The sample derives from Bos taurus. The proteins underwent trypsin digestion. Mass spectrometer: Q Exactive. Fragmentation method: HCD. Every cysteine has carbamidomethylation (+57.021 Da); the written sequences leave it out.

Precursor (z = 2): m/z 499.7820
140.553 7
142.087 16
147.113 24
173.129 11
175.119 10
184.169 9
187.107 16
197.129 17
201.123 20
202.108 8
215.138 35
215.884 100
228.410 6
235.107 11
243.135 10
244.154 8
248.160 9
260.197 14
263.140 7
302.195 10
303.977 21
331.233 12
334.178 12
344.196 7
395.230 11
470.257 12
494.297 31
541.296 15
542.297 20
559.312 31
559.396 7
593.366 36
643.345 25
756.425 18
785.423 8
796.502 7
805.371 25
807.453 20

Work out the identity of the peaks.
y1 147.113
y2 248.160
y3 395.230
y4 542.297
y5 643.345
y6 756.425
b2 243.135
y4-NH3(2+) 263.140
a2 215.138

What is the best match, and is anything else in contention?
EILTFFTK
Estimated probability: 0.99
Could also be: none

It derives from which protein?
MGC160092 protein (MGC160092, A5PJL7), residues 401 to 408 (other genes whose proteins hold it: 1).

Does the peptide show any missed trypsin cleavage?
There are none.

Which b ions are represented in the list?
b2.

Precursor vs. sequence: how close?
m/z calculated: 499.7815. Resulting error: +1.0 ppm.